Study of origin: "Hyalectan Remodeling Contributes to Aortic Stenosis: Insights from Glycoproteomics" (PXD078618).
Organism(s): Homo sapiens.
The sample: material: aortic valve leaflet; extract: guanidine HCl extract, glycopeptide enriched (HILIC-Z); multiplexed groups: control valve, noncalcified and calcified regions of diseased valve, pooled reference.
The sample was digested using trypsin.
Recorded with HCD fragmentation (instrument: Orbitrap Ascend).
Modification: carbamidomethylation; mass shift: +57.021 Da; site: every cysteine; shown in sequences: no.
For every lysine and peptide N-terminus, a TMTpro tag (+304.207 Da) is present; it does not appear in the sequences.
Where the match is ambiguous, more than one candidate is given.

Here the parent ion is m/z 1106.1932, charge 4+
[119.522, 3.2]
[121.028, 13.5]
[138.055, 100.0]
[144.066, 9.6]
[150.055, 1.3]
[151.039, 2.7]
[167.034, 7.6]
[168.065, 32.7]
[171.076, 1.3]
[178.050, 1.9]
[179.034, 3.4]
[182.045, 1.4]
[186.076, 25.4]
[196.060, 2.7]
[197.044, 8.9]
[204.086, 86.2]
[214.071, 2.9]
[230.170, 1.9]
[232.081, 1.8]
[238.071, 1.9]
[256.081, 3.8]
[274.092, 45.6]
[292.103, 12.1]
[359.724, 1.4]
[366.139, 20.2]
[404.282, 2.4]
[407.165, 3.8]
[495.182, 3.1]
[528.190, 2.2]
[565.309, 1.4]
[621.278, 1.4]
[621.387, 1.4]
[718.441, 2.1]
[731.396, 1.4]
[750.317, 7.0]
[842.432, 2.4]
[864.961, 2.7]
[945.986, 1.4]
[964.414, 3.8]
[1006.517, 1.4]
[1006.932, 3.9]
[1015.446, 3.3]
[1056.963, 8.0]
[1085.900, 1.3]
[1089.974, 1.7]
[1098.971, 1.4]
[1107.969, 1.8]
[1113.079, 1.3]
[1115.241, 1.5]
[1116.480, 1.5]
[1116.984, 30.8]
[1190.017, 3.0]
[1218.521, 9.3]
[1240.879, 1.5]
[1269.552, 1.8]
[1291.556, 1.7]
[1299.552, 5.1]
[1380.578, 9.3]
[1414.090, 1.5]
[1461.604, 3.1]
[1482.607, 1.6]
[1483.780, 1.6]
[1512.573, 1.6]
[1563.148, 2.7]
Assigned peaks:
621.278 y6
750.317 y7 +E
964.414 y9 +VD
1512.573 y14
404.282 b1 +V
138.055 HexNAc fragment
144.066 HexNAc fragment
168.065 HexNAc-2H2O
186.076 HexNAc-H2O
204.086 HexNAc
274.092 NeuAc-H2O
292.103 NeuAc
366.139 HexHexNAc
528.190 Hex2HexNAc
1015.446 Y0++
1116.984 Y1++
1190.017 Y1+Fuc++
1218.521 Y2++
1291.556 Y2+Fuc++
1299.552 Y3++
1380.578 Y4++
1461.604 Y5++
Proposed peptides: {"VN(HexNAc5Hex4Fuc1NeuAc2)GSCEDVDECATGGR": 0.90}
Modified residues: an N-glycan of composition HexNAc5Hex4Fuc1NeuAc2 on N2 | Theoretical neutral mass: 4420.7371 Da | Error: +1.5 ppm | Matched intensity: 78% | Bond coverage: 5 of 15 | Neutral mass: 4420.744 Da